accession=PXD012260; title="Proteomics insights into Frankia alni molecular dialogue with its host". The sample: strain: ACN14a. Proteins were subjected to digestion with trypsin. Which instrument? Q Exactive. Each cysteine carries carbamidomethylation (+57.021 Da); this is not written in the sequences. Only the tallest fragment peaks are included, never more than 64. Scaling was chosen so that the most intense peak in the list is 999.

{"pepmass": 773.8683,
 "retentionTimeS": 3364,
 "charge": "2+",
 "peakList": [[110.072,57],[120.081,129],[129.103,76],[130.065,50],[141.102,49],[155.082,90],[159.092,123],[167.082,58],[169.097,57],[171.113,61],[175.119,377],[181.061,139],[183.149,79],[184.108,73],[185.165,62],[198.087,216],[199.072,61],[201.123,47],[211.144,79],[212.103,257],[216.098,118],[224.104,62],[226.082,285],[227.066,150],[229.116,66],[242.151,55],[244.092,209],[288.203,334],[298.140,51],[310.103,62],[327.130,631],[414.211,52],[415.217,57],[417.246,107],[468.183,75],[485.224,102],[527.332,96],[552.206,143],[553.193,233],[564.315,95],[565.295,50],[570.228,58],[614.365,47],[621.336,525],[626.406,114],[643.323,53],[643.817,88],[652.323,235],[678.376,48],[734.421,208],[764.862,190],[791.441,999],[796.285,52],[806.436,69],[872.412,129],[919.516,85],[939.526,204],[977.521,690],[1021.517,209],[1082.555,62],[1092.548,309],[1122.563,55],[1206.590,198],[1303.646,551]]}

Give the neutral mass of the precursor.
The neutral mass is 1545.722 Da, from (m/z − 1.00728) × 2.

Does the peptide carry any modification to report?
Modifications to report: none.

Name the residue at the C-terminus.
Arginine, written R.

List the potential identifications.
QDPNDWGLGFEIR (prob. 99%)

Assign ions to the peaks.
y1	175.12
y2	288.20
y3	417.25
y4	564.32
y5	621.34
y6	734.42
y7	791.44
y8	977.52
y9	1092.55
y10	1206.59
y11	1303.65
y11 2+	652.32
b2	244.09
y11-H2O 2+	643.32
y11-NH3 2+	643.82
b2-H2O	226.08
b2-NH3	227.07
b5-H2O	552.21
b5-NH3	553.19
b7-NH3	796.29
a2	216.10
prec-H2O 2+	764.86
GL internal	171.11
PN-CO internal	184.11
PN internal	212.10
DPN internal	327.13
WGLG internal	414.21
PNDWG internal	570.23
F immonium	120.08
W immonium	159.09

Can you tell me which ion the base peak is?
Ion y7 is the peak at m/z 791.441: the last 7 residues (GLGFEIR), charge 1+.

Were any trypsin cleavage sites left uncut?
No site was missed.

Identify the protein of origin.
Beta-lactamase-related domain-containing protein (FRAAL1170, Q0RRI7), residues 200 to 212.

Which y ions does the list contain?
y1, y2, y3, y4, y5, y6, y7, y8, y9, y10 and y11.